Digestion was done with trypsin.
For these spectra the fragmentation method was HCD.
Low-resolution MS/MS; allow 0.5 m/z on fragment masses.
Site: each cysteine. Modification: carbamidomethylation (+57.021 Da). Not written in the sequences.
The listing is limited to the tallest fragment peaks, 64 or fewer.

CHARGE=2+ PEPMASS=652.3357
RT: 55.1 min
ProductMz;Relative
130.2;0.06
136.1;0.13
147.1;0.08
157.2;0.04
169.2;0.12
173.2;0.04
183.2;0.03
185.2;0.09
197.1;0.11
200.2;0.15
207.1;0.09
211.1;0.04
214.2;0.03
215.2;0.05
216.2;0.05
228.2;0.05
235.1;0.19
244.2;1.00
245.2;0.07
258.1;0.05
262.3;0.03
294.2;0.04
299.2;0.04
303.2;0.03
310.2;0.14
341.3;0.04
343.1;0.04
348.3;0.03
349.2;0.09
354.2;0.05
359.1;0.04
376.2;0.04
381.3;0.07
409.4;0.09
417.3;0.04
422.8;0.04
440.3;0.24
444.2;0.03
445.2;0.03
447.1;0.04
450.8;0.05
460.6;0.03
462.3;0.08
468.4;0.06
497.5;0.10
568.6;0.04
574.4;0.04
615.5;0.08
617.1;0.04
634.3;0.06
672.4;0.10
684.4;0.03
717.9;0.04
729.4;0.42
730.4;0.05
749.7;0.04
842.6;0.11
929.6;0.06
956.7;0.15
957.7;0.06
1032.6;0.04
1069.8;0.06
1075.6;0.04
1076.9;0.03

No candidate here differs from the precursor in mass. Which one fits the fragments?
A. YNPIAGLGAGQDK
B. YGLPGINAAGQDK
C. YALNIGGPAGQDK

YALNIGGPAGQDK, listed as C. Tally of matched b and y ions: 5 for A, 3 for B and 12 for C.

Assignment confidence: 99%
Labelled peaks:
y1	147.1
y2	262.3
y4	447.1
y7	672.4
y8	729.4
y9	842.6
y10	956.7
b2	235.1
b3	348.3
b4	462.3
y1-NH3	130.2
y2-H2O	244.2
b4-H2O	444.2
b4-NH3	445.2
a2	207.1
y8 13C	730.4
y10 13C	957.7